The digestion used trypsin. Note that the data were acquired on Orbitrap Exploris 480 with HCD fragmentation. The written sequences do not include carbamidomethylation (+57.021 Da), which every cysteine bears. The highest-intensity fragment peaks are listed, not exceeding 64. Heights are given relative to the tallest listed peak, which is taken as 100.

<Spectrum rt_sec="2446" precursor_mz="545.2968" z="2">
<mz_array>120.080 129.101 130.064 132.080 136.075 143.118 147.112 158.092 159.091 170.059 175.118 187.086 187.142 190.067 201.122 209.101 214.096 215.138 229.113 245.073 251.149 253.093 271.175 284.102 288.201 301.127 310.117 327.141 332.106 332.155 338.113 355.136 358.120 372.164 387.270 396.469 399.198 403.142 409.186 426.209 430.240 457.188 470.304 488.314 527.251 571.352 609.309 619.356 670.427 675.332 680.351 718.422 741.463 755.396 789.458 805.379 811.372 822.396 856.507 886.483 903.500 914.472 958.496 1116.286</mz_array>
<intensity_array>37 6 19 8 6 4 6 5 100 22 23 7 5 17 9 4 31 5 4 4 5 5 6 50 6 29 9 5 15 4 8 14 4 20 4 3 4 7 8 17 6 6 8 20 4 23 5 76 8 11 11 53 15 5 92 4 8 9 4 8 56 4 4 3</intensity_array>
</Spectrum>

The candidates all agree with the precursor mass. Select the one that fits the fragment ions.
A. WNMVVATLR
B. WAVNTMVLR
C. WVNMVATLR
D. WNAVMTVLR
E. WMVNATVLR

D, WNAVMTVLR. How many b and y ions match? 5 for A, 5 for B, 3 for C, 10 for D and 5 for E.

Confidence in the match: 99%
Annotation:
- 158.09: y1-NH3
- 159.09: W immonium
- 175.12: y1
- 201.12: int. TV
- 271.18: y2-NH3
- 284.10: b2-NH3
- 288.20: y2
- 301.13: b2
- 355.14: b3-NH3
- 372.16: b3
- 387.27: y3
- 470.30: y4-H2O
- 488.31: y4
- 619.36: y5
- 718.42: y6
- 789.46: y7
- 886.48: y8-NH3
- 903.50: y8